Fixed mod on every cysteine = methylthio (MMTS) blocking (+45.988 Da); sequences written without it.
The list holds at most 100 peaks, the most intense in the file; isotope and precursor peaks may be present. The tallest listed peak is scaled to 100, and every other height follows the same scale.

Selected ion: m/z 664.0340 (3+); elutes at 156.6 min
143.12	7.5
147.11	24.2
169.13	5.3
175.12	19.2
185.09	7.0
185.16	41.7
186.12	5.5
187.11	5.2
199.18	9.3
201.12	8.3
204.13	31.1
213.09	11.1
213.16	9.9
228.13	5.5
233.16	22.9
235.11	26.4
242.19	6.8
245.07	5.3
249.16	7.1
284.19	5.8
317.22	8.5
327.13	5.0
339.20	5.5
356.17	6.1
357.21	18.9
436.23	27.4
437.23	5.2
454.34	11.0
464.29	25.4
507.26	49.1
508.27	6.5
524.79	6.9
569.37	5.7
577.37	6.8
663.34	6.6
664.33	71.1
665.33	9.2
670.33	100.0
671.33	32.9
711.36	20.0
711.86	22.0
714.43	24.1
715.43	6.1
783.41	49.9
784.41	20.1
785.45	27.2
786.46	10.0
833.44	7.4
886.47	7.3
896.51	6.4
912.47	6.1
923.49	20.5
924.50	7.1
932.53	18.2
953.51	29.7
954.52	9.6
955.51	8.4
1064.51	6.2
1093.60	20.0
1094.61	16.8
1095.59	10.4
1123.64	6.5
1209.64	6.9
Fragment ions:
147.11: y1
204.13: y2
317.22: y3
464.29: y4
577.37: y5
714.43: y6
785.45: y7
932.53: y8
1095.59: y9
1209.64: y10
711.36: y12++
213.16: b2
454.34: b4
569.37: b5
186.12: y2-H2O
187.11: y2-NH3
185.16: a2
327.13: int. PDN
356.17: int. FAH
357.21: int. KLD
711.86: y12++ iso1
715.43: y6 iso1
786.46: y7 iso1
Peptide matches:
1. VLKLDPDNYFAHIFLGK, 99%
Calculated mass: 1989.0724 Da; Precursor mass error: +3.9 ppm; Bonds covered: 13 of 16; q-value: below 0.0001; Protein: Superkiller protein 3 (SKI3, P17883); Position in protein: 30-46; Organism: Saccharomyces cerevisiae; Observed mass: 1989.080 Da; Order not fixed by the main ion series: V1-L2, K3-L4, P6-D7

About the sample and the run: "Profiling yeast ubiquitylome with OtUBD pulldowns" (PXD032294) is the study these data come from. The analysed material came from Saccharomyces cerevisiae. Experimental condition: material: whole cell lysate, affinity pulldown eluate; medium: YPD; time: mid-exponential phase. The peptides come from proteins digested with trypsin. Recorded on Q Exactive.